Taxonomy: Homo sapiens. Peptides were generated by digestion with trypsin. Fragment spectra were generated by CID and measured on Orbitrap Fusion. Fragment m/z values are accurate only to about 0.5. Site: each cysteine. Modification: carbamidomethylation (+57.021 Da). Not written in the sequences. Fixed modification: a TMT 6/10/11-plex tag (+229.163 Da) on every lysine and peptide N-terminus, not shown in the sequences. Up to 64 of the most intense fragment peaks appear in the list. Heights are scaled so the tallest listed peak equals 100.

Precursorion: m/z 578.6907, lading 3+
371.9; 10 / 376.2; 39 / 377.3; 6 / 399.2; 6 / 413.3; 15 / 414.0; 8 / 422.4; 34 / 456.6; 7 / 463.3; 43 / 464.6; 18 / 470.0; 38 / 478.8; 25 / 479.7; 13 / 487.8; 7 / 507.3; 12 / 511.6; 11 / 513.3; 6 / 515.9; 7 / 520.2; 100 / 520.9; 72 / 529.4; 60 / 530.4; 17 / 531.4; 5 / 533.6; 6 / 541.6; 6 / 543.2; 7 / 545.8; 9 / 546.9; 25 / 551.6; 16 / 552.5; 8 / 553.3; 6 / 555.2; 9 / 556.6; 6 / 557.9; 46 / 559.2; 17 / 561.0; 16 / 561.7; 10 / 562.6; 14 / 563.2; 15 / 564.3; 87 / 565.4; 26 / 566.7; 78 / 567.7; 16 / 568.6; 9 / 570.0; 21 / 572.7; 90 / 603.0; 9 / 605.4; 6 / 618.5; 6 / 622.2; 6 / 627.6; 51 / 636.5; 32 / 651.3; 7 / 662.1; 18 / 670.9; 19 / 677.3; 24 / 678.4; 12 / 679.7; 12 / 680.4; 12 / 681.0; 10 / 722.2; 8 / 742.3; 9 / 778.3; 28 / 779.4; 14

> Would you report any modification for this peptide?
Negative.

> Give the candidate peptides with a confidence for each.
LYVHTLTITSK (99%)

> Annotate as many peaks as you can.
376.2 = y(1); 377.3 = y(1) iso1; 422.4 = b(5)^2; 463.3 = y(2); 478.8 = b(6)^2; 529.4 = b(7)^2; 564.3 = y(3); 572.7 = precursor-18^3; 605.4 = b(3); 636.5 = b(9)^2; 677.3 = y(4); 678.4 = y(4) iso1; 742.3 = b(4); 778.3 = y(5); 779.4 = y(5) iso1

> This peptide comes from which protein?
GPI-anchor transamidase component PIGT (PIGT, Q969N2), residues 395 to 405.